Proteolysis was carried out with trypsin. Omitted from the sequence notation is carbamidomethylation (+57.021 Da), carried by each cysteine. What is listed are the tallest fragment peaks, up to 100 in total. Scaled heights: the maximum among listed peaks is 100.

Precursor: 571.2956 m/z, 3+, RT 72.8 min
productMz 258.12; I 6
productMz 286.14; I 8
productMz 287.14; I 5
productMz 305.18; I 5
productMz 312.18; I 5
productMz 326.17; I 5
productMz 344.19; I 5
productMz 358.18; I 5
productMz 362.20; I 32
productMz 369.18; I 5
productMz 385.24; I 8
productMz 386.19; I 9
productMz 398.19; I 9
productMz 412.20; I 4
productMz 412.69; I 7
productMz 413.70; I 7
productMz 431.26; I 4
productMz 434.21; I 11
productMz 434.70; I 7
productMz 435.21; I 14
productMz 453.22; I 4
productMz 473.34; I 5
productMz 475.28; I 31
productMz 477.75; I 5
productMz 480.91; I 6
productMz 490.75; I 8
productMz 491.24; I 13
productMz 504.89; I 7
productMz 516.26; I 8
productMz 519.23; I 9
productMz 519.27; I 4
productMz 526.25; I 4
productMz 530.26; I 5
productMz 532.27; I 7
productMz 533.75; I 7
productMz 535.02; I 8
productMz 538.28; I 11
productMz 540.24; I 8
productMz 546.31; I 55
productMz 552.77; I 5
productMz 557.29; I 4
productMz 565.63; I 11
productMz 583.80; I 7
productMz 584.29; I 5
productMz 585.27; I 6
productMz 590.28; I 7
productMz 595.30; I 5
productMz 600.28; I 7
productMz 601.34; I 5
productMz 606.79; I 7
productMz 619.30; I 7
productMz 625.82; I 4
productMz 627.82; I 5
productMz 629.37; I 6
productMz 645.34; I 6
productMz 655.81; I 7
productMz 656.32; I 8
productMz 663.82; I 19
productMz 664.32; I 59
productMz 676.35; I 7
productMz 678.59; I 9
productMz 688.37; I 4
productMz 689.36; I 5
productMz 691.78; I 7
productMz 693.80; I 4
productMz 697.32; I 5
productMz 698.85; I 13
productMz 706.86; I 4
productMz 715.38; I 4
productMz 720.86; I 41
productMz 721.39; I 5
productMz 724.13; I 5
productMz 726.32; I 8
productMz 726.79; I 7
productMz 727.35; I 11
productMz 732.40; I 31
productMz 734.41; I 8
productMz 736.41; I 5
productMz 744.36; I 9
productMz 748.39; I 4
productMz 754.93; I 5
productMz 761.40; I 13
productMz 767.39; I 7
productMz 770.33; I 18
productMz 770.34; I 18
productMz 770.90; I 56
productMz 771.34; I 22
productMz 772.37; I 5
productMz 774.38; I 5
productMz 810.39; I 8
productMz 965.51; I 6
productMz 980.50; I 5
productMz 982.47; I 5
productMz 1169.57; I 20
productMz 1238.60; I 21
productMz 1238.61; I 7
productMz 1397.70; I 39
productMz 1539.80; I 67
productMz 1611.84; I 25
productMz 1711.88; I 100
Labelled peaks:
305.18  y3 +TGK
362.20  y4 +G
475.28  y5 +I
546.31  y6 +A
732.40  y7 +W
664.32  y12 2+
720.86  y13 2+ +I
1539.80  y14 +V
385.24  b4
980.50  b9
344.19  y4-H2O
715.38  y7-NH3
358.18  y7-NH3 2+
538.28  y10-H2O 2+
1238.61  y11-H2O
655.81  y12-NH3 2+
761.40  y14-H2O 2+
601.34  b6-H2O
565.63  precursor-NH3 3+
1711.88  precursor
656.32  y12-NH3 2+ M+1
Call: TAVIAYEPIWAIGTGK, carrying a sodium ion in place of a proton (+21.982 Da) at an undetermined site
Confidence: 40%
Lower-ranked matches: other [60%]